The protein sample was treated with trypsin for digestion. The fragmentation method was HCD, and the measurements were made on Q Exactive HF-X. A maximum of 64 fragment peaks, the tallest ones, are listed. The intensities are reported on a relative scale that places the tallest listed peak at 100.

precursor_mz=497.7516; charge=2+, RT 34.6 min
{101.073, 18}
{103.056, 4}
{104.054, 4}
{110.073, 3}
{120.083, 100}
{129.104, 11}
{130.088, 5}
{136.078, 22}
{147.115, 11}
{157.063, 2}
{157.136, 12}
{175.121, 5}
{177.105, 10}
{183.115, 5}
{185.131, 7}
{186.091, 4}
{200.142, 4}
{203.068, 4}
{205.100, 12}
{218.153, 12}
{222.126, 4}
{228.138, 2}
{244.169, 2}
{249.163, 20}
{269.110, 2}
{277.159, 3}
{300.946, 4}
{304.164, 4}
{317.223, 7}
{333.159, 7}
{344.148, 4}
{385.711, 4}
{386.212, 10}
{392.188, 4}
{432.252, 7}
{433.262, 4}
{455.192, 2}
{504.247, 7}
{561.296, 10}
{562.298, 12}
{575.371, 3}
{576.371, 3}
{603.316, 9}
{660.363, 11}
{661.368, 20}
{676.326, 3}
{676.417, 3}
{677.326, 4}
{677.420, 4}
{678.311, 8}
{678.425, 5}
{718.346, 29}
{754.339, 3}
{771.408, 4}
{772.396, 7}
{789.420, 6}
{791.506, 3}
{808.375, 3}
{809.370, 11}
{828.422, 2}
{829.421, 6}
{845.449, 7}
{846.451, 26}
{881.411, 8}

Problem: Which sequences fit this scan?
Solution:
1. LYDVAEER (confidence 99%)

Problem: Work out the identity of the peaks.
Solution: imm(Y) = 136.08 | y1+ = 175.12 | a2+ = 249.16 | b2+ = 277.16 | y2+ = 304.16 | b3+ = 392.19 | y4+ = 504.25 | b5+ = 562.30 | y5+ = 603.32 | y6+ = 718.35 | y7+ = 881.41
Probable co-eluting peptide: FGQVEDVAK, 2+, precursor 496.76. Ions: y1+ = 147.12 | b2+ = 205.10 | y2+ = 218.15 | y3+ = 317.22 | b3+ = 333.16 | y4+ = 432.25 | y5+ = 561.30 | y6+ = 660.36 | y8+ = 845.45